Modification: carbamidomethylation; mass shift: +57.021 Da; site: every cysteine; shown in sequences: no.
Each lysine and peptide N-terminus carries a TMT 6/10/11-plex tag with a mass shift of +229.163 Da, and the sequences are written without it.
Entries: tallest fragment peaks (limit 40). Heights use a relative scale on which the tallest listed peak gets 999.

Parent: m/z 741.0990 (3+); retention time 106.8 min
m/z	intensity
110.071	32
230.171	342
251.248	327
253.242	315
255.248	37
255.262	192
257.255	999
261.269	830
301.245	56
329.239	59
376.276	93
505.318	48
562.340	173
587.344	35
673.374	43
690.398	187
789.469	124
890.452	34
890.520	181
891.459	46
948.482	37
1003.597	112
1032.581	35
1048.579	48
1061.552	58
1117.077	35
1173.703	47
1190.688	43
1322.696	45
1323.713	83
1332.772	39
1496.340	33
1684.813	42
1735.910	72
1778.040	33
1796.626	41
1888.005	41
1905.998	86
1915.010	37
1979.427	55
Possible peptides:
- VSCKDGILTVQGEK | 99%
Monoisotopic mass: 2220.2756 Da
Precursor mass error: -0.2 ppm
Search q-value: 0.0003
Precursor neutral mass: 2220.275 Da
Residues the ladder does not order: S2-D5, G6-I7
Matched peaks: y_1 (376.276), y_2 (505.318), y_3 (562.340), y_4 (690.398), y_5 (789.469), y_6 (890.520), y_7 (1003.597), y_9 (1173.703), b_1 (329.239), b_5 (1048.579), y_4-NH3 (673.374), a_1 (301.245), cleaved tag (230.171)

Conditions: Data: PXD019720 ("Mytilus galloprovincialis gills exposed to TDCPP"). In terms of species, the sample is from Mytilus galloprovincialis. Digest: trypsin. Acquired on LTQ Orbitrap Elite.